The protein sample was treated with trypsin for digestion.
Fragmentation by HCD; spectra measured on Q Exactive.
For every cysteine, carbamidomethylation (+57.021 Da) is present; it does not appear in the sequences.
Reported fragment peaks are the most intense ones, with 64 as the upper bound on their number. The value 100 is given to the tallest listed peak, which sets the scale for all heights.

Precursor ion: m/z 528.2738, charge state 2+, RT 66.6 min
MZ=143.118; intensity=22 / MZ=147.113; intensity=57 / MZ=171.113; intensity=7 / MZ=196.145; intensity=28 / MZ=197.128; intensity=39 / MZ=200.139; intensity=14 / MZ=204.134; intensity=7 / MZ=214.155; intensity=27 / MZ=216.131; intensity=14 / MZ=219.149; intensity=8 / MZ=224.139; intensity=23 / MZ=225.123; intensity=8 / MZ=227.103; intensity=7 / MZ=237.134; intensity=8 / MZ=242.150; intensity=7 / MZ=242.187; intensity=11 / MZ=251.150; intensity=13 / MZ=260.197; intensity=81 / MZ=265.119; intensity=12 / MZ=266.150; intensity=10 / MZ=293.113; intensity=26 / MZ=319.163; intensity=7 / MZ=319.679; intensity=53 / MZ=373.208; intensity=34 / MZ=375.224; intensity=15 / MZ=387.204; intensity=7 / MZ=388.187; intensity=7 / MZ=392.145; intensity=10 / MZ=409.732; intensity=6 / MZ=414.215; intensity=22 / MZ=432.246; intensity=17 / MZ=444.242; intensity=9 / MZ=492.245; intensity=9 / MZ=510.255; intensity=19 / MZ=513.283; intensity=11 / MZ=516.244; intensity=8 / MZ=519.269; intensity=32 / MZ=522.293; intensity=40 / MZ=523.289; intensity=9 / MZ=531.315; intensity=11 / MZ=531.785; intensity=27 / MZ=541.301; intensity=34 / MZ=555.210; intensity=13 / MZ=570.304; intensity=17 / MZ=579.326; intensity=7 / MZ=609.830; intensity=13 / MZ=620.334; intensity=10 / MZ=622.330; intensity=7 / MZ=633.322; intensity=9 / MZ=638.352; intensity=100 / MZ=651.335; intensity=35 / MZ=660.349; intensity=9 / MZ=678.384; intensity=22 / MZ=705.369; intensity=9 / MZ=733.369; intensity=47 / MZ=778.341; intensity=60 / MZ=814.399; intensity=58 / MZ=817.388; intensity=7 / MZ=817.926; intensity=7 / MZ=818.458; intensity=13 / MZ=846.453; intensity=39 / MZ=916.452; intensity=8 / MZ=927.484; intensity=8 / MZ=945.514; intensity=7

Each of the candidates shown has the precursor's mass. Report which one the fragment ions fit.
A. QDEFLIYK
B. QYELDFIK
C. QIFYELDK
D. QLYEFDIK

Option: D; peptide: QLYEFDIK.

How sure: 99%
Marked peaks:
- y2, 260.197
- b6-18, 778.341
- y6, 814.399
- y1, 147.113
- y4, 522.293
- y5, 651.335
- precursor-18^2, 519.269
- a2, 214.155
- b2-18, 224.139
- y3, 375.224
- internal YEFD, 555.210
- y2-18, 242.187
- internal EFD, 392.145
- y5-18, 633.322
- b4-18, 516.244
- b2-17, 225.123
- y7, 927.484
- b3-18, 387.204
- b3-17, 388.187
- b2, 242.150